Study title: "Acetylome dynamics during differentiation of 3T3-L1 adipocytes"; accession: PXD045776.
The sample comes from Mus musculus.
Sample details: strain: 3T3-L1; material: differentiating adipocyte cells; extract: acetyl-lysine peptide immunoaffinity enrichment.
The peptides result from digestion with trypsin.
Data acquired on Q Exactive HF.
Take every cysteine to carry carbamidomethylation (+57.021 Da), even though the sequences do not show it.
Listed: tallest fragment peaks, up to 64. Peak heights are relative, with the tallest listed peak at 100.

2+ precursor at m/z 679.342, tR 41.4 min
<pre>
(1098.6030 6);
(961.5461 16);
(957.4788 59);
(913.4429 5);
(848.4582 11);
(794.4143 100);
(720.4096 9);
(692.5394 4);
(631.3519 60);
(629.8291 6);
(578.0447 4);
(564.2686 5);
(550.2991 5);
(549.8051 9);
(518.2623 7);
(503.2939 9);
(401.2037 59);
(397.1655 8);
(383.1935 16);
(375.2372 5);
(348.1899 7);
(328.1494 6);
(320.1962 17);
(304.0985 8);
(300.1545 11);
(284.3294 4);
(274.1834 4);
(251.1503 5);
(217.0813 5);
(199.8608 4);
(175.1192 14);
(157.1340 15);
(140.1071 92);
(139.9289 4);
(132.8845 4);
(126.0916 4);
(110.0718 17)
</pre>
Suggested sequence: TDK(+56.03)YYGAQTVR 0.90
Monoisotopic mass: 1356.6674 Da; Matched intensity: 59%; Cleavages seen: 7 of 10; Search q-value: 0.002; Taxon: Mus musculus; Precursor neutral mass: 1356.669 Da; Cleavage: one end was not made by the enzyme
Peak labels: {"794.4143": "y7", "631.3519": "y6", "401.2037": "b3", "957.4788": "y8", "320.1962": "internal-K(+56.03)Y-CO", "383.1935": "b3-H2O", "175.1192": "y1", "300.1545": "internal-DK(+56.03)", "503.2939": "y4", "348.1899": "internal-K(+56.03)Y", "217.0813": "b2", "564.2686": "b4", "375.2372": "y3"}